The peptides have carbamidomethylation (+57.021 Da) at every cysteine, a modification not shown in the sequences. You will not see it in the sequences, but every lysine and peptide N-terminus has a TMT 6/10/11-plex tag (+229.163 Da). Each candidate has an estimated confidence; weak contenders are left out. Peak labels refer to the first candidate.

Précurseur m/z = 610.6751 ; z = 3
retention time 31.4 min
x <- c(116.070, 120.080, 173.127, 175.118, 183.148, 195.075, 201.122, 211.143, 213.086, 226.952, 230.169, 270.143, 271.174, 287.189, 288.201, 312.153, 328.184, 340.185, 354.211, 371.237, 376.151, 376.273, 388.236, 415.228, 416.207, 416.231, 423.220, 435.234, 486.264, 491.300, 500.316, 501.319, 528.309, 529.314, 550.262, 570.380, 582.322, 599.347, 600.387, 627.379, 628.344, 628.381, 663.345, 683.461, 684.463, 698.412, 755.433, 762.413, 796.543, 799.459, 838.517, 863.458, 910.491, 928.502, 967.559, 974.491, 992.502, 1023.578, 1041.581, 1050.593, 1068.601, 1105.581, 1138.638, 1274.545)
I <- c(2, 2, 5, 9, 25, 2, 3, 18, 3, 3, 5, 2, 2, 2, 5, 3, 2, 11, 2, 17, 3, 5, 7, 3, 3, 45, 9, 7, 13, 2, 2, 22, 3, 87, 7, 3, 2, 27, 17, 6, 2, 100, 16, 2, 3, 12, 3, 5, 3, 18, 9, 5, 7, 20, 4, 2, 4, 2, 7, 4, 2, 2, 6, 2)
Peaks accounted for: y1 175.118 | y2 288.201 | y3 435.234 | y4 550.262 | y5 663.345 | y6 762.413 | y7 863.458 | y8 992.502 | y9 1105.581 | b1 287.189 | b2 416.231 | b3 529.314 | b4 628.381 | b6 838.517 | b7 967.559 | b8 1068.601 | y2-NH3 271.174 | y3-CH4SO 371.237 | y4-CH4SO 486.264 | y5-CH4SO 599.347 | y6-CH4SO 698.412 | y7-CH4SO 799.459 | y8-CH4SO 928.502 | y8-H2O 974.491 | y9-CH4SO 1041.581 | y10-CH4SO 1138.638 | b8-H2O 1050.593 | a2 388.236 | a3 501.319 | a4 600.387 | int TV-CO 173.127 | int PL-CO 183.148 | int TV 201.122 | int PL 211.143 | int VLD 328.184 | int PLE 340.185 | int LDM(+15.99) 376.151 | whole tag 230.169
First choice: GELVPLETVLDM(+15.99)LR
Chance of being right: 99%
PTMs: oxidation on M12
Chemical formula: C78[13C]4H141N18[15N]O25S
Precursor mass error: -7.5 ppm
Share of listed intensity explained: 87%
Bond coverage: 13 of 13
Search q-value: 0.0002
Stretches of unproven order: none

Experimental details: Proteolysis was carried out with trypsin. Ions fragmented via HCD.